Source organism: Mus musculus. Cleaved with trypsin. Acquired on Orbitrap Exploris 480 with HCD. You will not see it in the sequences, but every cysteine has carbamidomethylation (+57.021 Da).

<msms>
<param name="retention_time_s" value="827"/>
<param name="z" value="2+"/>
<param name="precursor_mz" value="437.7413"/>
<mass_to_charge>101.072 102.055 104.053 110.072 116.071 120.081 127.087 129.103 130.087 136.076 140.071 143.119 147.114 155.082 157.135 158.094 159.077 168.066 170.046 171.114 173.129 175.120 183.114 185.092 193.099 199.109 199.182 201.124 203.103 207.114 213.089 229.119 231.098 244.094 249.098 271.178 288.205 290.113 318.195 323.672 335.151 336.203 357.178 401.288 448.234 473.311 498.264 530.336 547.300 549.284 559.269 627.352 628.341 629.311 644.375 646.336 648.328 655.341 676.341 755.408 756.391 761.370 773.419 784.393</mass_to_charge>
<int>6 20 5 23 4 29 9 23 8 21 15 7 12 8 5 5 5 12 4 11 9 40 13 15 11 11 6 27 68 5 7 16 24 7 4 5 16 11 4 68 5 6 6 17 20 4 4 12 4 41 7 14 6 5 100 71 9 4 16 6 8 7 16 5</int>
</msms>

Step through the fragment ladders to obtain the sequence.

Precursor (2+) at m/z 437.7413: neutral mass 873.468 Da.

The y series is read from the C-terminus and starts from water plus a proton (19.018):
y1 175.120: +156.102 = R
y2 288.205: +113.085 = L/I
y3 401.288: +113.083 = L/I
y4 530.336: +129.048 = E
y5 644.375: +114.039 = N
y6 773.419: +129.044 = E
MH+ - last y ion: 101.06 = T

The matching peptide is TENELLR; 873.456 Da is its calculated mass. The masses do not tell L from I, so that choice is not read from the ladders.

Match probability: 0.90
Ions assigned:
y1+	175.12
y2+	288.21
y3+	401.29
y4+	530.34
y5+	644.38
y6+	773.42
b2+	231.10
y1-NH3+	158.09
y2-NH3+	271.18
y5-NH3+	627.35
y6-H2O+	755.41
y6-NH3+	756.39
b2-H2O+	213.09
a2+	203.10
int NEL	357.18
immonium E	102.06